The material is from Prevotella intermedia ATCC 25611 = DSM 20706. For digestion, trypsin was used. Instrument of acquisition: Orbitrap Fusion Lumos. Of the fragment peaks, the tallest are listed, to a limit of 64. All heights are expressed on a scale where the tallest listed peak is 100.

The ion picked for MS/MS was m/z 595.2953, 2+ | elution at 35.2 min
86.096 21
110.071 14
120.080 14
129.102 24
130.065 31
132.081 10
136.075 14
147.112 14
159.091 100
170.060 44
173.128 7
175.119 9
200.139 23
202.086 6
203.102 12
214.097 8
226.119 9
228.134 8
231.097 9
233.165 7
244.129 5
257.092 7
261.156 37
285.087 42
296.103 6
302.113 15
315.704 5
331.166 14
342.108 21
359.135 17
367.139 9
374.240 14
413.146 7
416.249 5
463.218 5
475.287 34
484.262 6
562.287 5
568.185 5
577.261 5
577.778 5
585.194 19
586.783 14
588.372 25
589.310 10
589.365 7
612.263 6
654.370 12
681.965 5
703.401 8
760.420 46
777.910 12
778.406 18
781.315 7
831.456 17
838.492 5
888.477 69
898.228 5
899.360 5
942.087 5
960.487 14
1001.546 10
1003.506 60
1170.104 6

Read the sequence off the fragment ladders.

The precursor ion at m/z 595.2953 carries charge 2+, so its neutral mass is 1188.576 Da.

y ions in order from the C-terminus, measured from water plus a proton (19.018):
y1 147.112: +128.094 = K
y2 261.156: +114.044 = N
y3 374.240: +113.084 = L/I
y4 475.287: +101.047 = T
y5 588.372: +113.085 = L/I
y6 703.401: +115.029 = D
y7 760.420: +57.019 = G
y8 831.456: +71.036 = A
y9 888.477: +57.021 = G
y10 1003.506: +115.029 = maybe D
Going from the last y ion to the whole peptide (MH+): 186.08 = W

b ions in order from the N-terminus, measured from a proton (1.007):
b2 302.113: +301.106 = perhaps D + W (order unknown)
b3 359.135: +57.022 = G

From these steps alone: W{115.029}GAGDLTLNK. Each L may be isoleucine.

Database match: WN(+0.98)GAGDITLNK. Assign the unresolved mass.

Gap 115.029 -> N(+0.98) (115.027)
The peptide's calculated mass is 1188.578 Da.

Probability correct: 0.99
Explained peaks: y(1) at 147.11; y(2) at 261.16; y(3) at 374.24; y(4) at 475.29; y(5) at 588.37; y(6) at 703.40; y(7) at 760.42; y(8) at 831.46; y(9) at 888.48; y(10) at 1003.51; b(2) at 302.11; b(3) at 359.14; y(1)-H2O at 129.10; y(2)-NH3 at 244.13; b(2)-NH3 at 285.09; b(3)-NH3 at 342.11; b(4)-NH3 at 413.15; b(6)-NH3 at 585.19; precursor-NH3++ at 586.78; internal-LN-CO at 200.14; internal-LN at 228.13; immonium L/I at 86.10; immonium W at 159.09